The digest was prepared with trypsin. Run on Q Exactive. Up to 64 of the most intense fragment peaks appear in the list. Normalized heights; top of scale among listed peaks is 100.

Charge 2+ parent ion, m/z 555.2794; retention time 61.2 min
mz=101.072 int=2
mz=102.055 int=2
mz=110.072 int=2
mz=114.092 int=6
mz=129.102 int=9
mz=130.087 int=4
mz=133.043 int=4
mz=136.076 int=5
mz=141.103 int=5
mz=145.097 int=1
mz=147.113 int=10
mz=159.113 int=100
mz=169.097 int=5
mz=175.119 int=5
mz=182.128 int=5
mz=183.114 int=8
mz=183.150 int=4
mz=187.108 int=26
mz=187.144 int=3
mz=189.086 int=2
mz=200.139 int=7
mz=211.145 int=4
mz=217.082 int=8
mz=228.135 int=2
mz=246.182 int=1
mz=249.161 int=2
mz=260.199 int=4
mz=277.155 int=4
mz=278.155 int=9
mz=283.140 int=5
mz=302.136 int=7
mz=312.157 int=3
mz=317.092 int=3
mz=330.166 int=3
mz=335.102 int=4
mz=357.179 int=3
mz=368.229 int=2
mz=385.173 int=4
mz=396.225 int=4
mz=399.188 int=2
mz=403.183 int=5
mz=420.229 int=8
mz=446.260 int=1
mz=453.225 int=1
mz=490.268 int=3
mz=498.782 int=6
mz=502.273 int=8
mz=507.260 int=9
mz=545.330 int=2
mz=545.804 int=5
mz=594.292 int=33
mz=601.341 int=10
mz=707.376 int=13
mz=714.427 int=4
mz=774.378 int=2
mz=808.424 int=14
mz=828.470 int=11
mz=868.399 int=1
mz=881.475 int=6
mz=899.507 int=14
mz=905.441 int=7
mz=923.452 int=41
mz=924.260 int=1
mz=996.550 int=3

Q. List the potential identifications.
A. SVDTISSC(+57.02)LK
Probability: 99%

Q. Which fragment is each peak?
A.
129.102  y1-H2O+
130.087  y1-NH3+
133.043  imm(C(cam))
147.113  y1+
159.113  a2+
169.097  b2-H2O+
187.108  b2+
189.086  int DT-CO
217.082  int DT
260.199  y2+
302.136  b3+
312.157  int DTI-H2O
317.092  int SSC(+57.02)-H2O
330.166  int DTI
335.102  int SSC(+57.02)
385.173  b4-H2O+
403.183  b4+
420.229  y3+
453.225  y8-H2O++
507.260  y4+
594.292  y5+
707.376  y6+
808.424  y7+
905.441  y8-H2O+
923.452  y8+

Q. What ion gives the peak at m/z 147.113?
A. At m/z 147.113: y1+, corresponding to the last residue (K), charge 1+.

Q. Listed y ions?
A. y1, y2, y3, y4, y5, y6, y7 and y8.

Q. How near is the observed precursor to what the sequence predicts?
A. That is an error of +0.7 ppm, since the calculated m/z is 555.2790.

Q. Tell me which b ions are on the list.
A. b2, b3 and b4.